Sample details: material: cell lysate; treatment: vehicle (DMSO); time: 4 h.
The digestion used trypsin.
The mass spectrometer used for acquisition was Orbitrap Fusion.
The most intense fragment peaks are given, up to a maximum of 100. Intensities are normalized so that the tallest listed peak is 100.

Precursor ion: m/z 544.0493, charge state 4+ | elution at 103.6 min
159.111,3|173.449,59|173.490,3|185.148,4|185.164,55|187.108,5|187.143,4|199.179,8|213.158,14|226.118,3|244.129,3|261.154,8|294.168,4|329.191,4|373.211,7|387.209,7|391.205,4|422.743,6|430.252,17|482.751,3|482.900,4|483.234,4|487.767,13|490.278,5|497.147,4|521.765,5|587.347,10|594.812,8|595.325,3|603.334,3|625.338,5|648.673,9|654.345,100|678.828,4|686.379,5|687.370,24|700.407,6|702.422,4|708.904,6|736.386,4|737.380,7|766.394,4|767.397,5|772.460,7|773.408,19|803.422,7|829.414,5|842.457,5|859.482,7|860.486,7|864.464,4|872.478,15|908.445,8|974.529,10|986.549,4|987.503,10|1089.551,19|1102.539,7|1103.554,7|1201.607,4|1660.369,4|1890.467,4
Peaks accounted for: 654.345 y17+++, 185.164 a2, 687.370 y18+++, 1089.551 y10, 430.252 y8++, 213.158 b2, 487.767 y9++, 974.529 y9, 587.347 y5, 594.812 y11++, 261.154 y2, 772.460 y7, 490.278 internal VSFR, 187.108 internal VS, 842.457 y8-NH3, 625.338 y16+++, 702.422 b6, 736.386 y13++, 391.205 internal SFR, 244.129 y2-NH3, 159.111 internal VS-CO
Candidate: IVSFRVPWVDDSGKVQVNK
How sure: 99%
Next best: none
PTMs: none; Molecular formula: C99H157N27O28; Monoisotopic mass: 2172.1691 Da; Error: -0.5 ppm; Matched intensity: 53%; Bonds covered: 11 of 18; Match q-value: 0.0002; Protein's organism: Enterocloster citroniae